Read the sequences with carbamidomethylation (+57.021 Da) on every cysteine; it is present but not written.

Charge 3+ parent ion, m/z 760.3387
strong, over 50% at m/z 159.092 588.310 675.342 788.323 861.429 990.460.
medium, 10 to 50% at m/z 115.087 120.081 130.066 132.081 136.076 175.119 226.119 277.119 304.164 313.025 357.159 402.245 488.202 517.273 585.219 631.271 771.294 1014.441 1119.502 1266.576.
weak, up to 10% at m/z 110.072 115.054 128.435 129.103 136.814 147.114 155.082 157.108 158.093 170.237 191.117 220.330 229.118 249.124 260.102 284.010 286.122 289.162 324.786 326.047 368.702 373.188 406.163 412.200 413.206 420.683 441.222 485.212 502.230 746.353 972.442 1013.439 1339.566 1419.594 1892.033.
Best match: PGMAMNWPQFEEWSADLNR
How sure: 99%
Monoisotopic mass: 2277.9936 Da | Error: +0.3 ppm | Protein's organism: Homo sapiens
What each peak is:
- 120.08: imm F
- 155.08: b2
- 157.11: y1-H2O
- 158.09: y1-NH3
- 159.09: imm W
- 175.12: y1
- 226.12: internal-PQ
- 229.12: internal-DL
- 249.12: internal-FE-CO
- 277.12: internal-FE
- 286.12: b3
- 289.16: y2
- 357.16: b4
- 373.19: internal-PQF
- 402.25: y3
- 406.16: internal-FEE
- 412.20: internal-WPQ
- 488.20: b5
- 502.23: internal-PQFE
- 517.27: y4
- 585.22: b6-NH3
- 588.31: y5
- 631.27: internal-PQFEE
- 675.34: y6
- 746.35: y12^2
- 771.29: b7-NH3
- 788.32: b7
- 861.43: y7
- 990.46: y8
- 1013.44: b9
- 1014.44: b9 13C
- 1119.50: y9
- 1266.58: y10

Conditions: The sample was taken from Homo sapiens. Fragmentation: HCD.